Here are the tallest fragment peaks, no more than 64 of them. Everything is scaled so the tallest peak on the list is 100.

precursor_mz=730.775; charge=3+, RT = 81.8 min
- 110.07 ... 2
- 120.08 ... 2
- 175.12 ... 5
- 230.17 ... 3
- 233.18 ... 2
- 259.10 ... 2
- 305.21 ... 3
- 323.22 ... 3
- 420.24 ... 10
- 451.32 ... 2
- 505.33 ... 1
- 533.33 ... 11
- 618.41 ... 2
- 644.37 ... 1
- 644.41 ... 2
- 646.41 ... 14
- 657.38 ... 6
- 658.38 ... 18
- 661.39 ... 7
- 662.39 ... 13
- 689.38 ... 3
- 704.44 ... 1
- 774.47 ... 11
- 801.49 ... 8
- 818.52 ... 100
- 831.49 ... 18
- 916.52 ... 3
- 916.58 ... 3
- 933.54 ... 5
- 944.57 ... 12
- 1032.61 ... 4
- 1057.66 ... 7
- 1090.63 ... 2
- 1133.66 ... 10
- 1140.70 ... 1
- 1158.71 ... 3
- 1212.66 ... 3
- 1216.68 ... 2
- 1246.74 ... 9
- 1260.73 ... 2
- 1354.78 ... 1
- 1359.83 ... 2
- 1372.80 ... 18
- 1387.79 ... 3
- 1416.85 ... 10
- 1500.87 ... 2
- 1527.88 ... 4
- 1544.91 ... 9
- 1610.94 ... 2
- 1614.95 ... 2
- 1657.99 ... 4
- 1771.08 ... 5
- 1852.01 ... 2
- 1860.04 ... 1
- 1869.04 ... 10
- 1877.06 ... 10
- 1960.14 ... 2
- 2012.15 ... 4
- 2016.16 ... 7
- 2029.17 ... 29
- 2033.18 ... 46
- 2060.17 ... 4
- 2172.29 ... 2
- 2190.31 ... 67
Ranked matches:
#1 (+304.21)-DLIQGLLTVDPNK(+304.21)R (99%)
PTMs: a TMTpro tag on the N-terminus and a TMTpro tag on K13; Calculated mass: 2189.3029 Da; Cleavages seen: 11 of 13; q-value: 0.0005; Source protein: Ribosomal protein S6 kinase (Rps6ka5, D3ZY17); Protein's organism: Rattus norvegicus; Observed mass: 2189.303 Da; Residues whose order the peaks leave open: P11-K13
Marked peaks: 175.12 y1, 818.52 y4, 933.54 y5, 1032.61 y6, 1133.66 y7, 1246.74 y8, 1359.83 y9, 1416.85 y10, 1544.91 y11, 1657.99 y12, 1771.08 y13, 420.24 b1, 533.33 b2, 646.41 b3, 774.47 b4, 831.49 b5, 944.57 b6, 1057.66 b7, 1158.71 b8, 1372.80 b10, 704.44 y3-NH3, 801.49 y4-NH3, 916.52 y5-NH3, 1527.88 y11-NH3, 1140.70 b8-H2O, 1354.78 b10-H2O, 505.33 a2, 618.41 a3, 916.58 a6, 2190.31 prec, 644.41 internal PNK(+304.21), 305.21 cleaved tag

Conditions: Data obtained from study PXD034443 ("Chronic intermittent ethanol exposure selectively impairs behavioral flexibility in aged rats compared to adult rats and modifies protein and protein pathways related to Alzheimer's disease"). The sample is from Rattus norvegicus. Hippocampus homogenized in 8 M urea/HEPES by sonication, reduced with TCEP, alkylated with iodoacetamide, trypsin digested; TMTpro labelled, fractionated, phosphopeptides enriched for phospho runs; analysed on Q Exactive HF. The peptides come from proteins digested with trypsin. Recorded on Q Exactive HF.